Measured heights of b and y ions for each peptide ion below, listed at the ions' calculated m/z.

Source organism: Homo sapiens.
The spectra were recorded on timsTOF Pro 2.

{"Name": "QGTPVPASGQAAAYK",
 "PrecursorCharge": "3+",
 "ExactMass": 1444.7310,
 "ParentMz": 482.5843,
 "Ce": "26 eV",
 "peaks": {"262.15": [52, "y5^2"], "310.18": [100, "y2"], "398.20": [68, "y8^2"], "482.25": [79, "y10^2"], "483.26": [83, "b5"], "580.31": [58, "b6"], "651.35": [12, "y6"], "795.40": [29, "y8"]}}

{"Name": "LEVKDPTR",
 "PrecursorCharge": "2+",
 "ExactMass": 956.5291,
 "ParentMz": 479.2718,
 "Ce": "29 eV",
 "peaks": {"243.13": [10, "b2"], "276.17": [21, "y2"], "342.20": [18, "b3"], "373.22": [100, "y3"], "470.30": [16, "b4"], "488.25": [44, "y4"], "585.32": [33, "b5"], "616.34": [29, "y5"], "682.38": [31, "b6"], "715.41": [68, "y6"], "783.42": [25, "b7"], "844.45": [34, "y7"]}}

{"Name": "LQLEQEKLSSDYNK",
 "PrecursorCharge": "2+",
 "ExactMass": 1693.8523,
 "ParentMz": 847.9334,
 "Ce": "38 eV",
 "peaks": {"355.23": [71, "b3"], "424.22": [97, "y3"], "484.28": [72, "b4"], "539.25": [41, "y4"], "626.28": [67, "y5"], "713.31": [17, "y6"], "741.38": [100, "b6"], "826.39": [74, "y7"], "869.47": [83, "b7"], "954.49": [64, "y8"], "1083.53": [62, "y9"], "1211.59": [71, "y10"]}}

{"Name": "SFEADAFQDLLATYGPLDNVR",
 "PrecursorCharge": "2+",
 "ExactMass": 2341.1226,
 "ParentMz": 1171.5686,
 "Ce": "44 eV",
 "peaks": {"274.19": [35, "y2"], "713.39": [13, "y6"], "768.32": [36, "b7"], "770.42": [40, "y7"], "933.48": [100, "y8"], "1034.53": [83, "y9"], "1105.56": [15, "y10"], "1237.57": [27, "b11"], "1308.61": [34, "b12"], "1574.82": [27, "y14"]}}

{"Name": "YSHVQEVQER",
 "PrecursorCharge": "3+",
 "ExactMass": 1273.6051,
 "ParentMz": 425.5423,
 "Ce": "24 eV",
 "peaks": {"266.15": [10, "y4^2"], "304.16": [21, "y2"], "308.15": [28, "b5^2"], "372.67": [24, "b6^2"], "388.16": [25, "b3"], "422.20": [12, "b7^2"], "432.22": [100, "y3"], "487.23": [45, "b4"], "512.76": [23, "y8^2"], "531.29": [4, "y4"], "556.28": [51, "y9^2"], "615.29": [52, "b5"], "660.33": [22, "y5"], "744.33": [58, "b6"], "788.39": [19, "y6"], "843.40": [13, "b7"], "887.46": [24, "y7"]}}

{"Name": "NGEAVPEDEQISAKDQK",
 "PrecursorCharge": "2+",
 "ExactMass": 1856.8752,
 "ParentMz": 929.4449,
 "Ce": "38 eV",
 "peaks": {"301.11": [100, "b3"], "372.15": [63, "b4"], "471.22": [79, "b5"], "676.36": [32, "y6"], "697.32": [66, "b7"], "812.34": [90, "b8"], "941.38": [63, "b9"], "1387.67": [90, "y12"], "1557.78": [71, "y14"]}}

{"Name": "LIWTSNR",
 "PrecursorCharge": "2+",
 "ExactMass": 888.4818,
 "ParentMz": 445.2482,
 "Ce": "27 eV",
 "peaks": {"227.18": [29, "b2"], "376.19": [23, "y3"], "477.24": [45, "y4"], "663.32": [100, "y5"], "776.40": [17, "y6"]}}

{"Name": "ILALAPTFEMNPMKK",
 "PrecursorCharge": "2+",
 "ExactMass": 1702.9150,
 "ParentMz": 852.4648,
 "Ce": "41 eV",
 "peaks": {"227.18": [22, "b2"], "298.21": [100, "b3"], "411.30": [84, "b4"], "482.33": [35, "b5"], "503.30": [36, "y4"], "617.34": [46, "y5"], "680.43": [9, "b7"], "748.38": [84, "y6"], "877.43": [18, "y7"], "956.55": [40, "b9"], "1024.50": [19, "y8"], "1087.59": [48, "b10"], "1125.54": [40, "y9"], "1222.60": [52, "y10"], "1293.63": [48, "y11"], "1406.72": [9, "y12"], "1477.75": [21, "y13"], "1557.82": [41, "b14"]}}

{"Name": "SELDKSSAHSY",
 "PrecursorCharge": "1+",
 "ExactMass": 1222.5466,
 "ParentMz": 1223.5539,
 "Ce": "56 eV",
 "peaks": {"330.17": [53, "b3"], "406.17": [41, "y3"], "445.19": [70, "b4"], "573.29": [56, "b5"], "651.27": [73, "y6"], "660.32": [17, "b6"], "747.35": [17, "b7"], "779.37": [38, "y7"], "818.39": [91, "b8"], "955.45": [92, "b9"], "1007.48": [89, "y9"], "1042.48": [100, "b10"]}}

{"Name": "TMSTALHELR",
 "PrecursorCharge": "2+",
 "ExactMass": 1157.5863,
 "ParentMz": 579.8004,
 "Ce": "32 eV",
 "peaks": {"288.20": [21, "y2"], "320.13": [13, "b3"], "417.25": [16, "y3"], "421.18": [17, "b4"], "492.21": [19, "b5"], "554.30": [43, "y4"], "605.30": [3, "b6"], "667.39": [52, "y5"], "738.43": [35, "y6"], "742.36": [11, "b7"], "839.47": [59, "y7"], "871.40": [30, "b8"], "926.51": [100, "y8"], "984.48": [9, "b9"], "1057.55": [17, "y9"]}}

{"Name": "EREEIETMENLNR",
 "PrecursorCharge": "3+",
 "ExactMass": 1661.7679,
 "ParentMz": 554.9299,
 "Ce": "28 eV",
 "peaks": {"393.69": [100, "b6^2"], "444.21": [71, "b7^2"], "544.24": [27, "b4"], "645.33": [62, "y5"], "657.32": [15, "b5"], "687.81": [55, "b11^2"], "786.36": [29, "b6"], "877.42": [49, "y7"], "887.41": [37, "b7"], "1018.45": [28, "b8"]}}

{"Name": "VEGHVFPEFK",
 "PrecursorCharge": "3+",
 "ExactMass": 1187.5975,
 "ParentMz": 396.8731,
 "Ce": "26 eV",
 "peaks": {"294.18": [48, "y2"], "423.20": [35, "b4"], "452.24": [42, "y7^2"], "480.75": [100, "y8^2"], "520.28": [40, "y4"], "545.27": [53, "y9^2"], "667.34": [59, "y5"], "669.34": [19, "b6"], "766.39": [18, "b7"], "766.41": [26, "y6"], "903.47": [12, "y7"]}}

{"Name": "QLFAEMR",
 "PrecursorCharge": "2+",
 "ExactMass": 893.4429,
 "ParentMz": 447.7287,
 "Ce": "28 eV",
 "peaks": {"306.16": [39, "y2"], "389.22": [27, "b3"], "435.20": [32, "y3"], "506.24": [82, "y4"], "653.31": [100, "y5"], "766.39": [12, "y6"]}}